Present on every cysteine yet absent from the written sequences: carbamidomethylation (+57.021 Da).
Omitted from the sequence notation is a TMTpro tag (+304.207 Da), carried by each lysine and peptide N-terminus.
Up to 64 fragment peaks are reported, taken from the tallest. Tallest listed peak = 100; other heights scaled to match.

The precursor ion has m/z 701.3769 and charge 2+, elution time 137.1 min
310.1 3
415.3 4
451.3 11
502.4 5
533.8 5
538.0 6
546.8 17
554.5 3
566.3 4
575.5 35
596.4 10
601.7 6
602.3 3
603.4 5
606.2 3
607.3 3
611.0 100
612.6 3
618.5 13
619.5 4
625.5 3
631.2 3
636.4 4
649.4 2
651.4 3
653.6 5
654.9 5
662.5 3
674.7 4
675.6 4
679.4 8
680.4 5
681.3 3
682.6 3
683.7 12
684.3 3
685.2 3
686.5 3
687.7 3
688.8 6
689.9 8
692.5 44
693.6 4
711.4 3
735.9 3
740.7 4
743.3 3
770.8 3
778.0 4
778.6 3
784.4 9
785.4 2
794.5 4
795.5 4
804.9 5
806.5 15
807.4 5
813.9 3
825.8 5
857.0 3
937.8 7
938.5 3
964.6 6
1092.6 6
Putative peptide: SIIGMGTGAGAY
ID confidence: 65%
Other candidates: another sequence or form, probability 35%
Precursor neutral mass: 1400.739 Da
What each peak is:
310.1 3 y3
415.3 4 n/a
451.3 11 n/a
502.4 5 n/a
533.8 5 n/a
538.0 6 n/a
546.8 17 n/a
554.5 3 n/a
566.3 4 n/a
575.5 35 n/a
596.4 10 y7
601.7 6 n/a
602.3 3 n/a
603.4 5 n/a
606.2 3 n/a
607.3 3 n/a
611.0 100 n/a
612.6 3 n/a
618.5 13 b3
619.5 4 b3 isotope
625.5 3 n/a
631.2 3 n/a
636.4 4 n/a
649.4 2 n/a
651.4 3 n/a
653.6 5 n/a
654.9 5 n/a
662.5 3 n/a
674.7 4 n/a
675.6 4 n/a
679.4 8 n/a
680.4 5 n/a
681.3 3 n/a
682.6 3 n/a
683.7 12 n/a
684.3 3 n/a
685.2 3 n/a
686.5 3 n/a
687.7 3 n/a
688.8 6 n/a
689.9 8 n/a
692.5 44 prec-H2O 2+
693.6 4 n/a
711.4 3 n/a
735.9 3 n/a
740.7 4 n/a
743.3 3 n/a
770.8 3 n/a
778.0 4 n/a
778.6 3 n/a
784.4 9 y9
785.4 2 y9 isotope
794.5 4 n/a
795.5 4 n/a
804.9 5 n/a
806.5 15 b5
807.4 5 b5 isotope
813.9 3 n/a
825.8 5 n/a
857.0 3 n/a
937.8 7 n/a
938.5 3 n/a
964.6 6 b7
1092.6 6 b9

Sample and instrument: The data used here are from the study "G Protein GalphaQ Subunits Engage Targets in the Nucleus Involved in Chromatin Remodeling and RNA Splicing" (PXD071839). In terms of species, the sample is from Homo sapiens. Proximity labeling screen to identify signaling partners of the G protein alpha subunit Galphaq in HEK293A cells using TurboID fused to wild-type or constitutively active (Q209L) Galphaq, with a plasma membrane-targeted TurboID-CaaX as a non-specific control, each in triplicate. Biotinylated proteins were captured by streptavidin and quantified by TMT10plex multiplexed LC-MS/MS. Sample conditions: strain: HEK293A; material: cells; extract: streptavidin pulldown of biotinylated proteins; multiplexed conditions: Galphaq(Q209L)-TurboID, Galphaq(wild type)-TurboID, TurboID-CaaX control. The digest was prepared with trypsin. Note that the data were acquired on Orbitrap Fusion with CID fragmentation. Low-resolution MS/MS; allow 0.5 m/z on fragment masses.